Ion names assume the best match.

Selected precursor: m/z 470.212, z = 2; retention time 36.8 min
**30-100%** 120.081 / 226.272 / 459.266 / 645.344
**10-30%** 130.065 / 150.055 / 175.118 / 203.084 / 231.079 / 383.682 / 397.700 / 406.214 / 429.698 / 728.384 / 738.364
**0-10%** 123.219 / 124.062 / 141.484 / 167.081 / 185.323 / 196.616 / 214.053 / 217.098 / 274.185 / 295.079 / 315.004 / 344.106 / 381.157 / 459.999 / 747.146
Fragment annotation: 175.118: y(1) +R | 274.185: y(2) +V | 459.266: y(4) +NA | 645.344: y(5) +W | 295.079: b(2) +M[Oxidation]M[Oxidation] | 728.384: y(6)-CH4SO | 231.079: b(2)-CH4SO
Call: M[Oxidation]M[Oxidation]WNAVR
ID confidence: 99%
Molecular formula: C39H62N12O11S2; Intensity explained: 32%; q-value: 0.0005; Source protein: Uridine 5'-monophosphate synthase (CHLRE_01g048950v5, A0A2K3E7W9); Taxon: Chlamydomonas reinhardtii; Neutral mass: 938.409 Da

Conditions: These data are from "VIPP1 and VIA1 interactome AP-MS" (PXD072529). Species in the dataset: Synechocystis sp. PCC 6803 and Chlamydomonas reinhardtii. Sample conditions: extract: co-immunoprecipitation eluate, in-gel trypsin digest. The proteins were cleaved with trypsin. Fragmented by HCD.